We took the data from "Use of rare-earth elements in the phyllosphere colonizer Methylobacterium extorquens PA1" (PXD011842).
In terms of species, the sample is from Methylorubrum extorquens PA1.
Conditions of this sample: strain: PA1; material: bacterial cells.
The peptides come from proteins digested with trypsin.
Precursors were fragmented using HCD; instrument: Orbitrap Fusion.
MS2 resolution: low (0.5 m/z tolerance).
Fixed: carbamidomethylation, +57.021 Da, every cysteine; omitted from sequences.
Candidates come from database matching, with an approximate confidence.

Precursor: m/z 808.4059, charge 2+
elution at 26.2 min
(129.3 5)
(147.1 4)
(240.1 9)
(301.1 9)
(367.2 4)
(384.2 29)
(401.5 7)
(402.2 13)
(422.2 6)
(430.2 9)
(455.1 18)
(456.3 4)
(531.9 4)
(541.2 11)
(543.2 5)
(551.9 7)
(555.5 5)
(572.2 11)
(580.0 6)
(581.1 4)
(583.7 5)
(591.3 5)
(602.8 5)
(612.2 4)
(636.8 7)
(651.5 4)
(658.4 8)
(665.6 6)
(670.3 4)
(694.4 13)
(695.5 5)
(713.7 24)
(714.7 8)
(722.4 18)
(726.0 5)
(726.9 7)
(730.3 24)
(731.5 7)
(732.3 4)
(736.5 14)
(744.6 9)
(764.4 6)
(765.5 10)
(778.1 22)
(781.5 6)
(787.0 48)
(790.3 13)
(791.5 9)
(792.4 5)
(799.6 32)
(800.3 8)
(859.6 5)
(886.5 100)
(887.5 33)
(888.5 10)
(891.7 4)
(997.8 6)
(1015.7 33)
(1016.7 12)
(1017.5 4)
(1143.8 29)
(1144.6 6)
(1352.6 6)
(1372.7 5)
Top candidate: [Carbamyl]-EQTAKEPSVAQSAAR
Estimated probability: 90%
Other contenders: n/a
Chemical formula: C65H110N22O26 | Bond coverage: 6 of 14 | Protein: Uncharacterized protein (BK022_21845, A0A1S1P399) | Position in protein: 38-52 | Observed mass: 1614.797 Da
What each peak is: 886.5: y9, 1015.7: y10, 887.5: y9 M+1, 799.6: prec-18(2+), 384.2: b3-18, 1143.8: y11, 730.3: b6, 722.4: y14(2+), 455.1: b4-18, 402.2: b3, 1016.7: y10 M+1, 301.1: b2, 658.4: y13(2+), 731.5: b6 M+1, 1352.6: b13-18, 1144.6: y11 M+1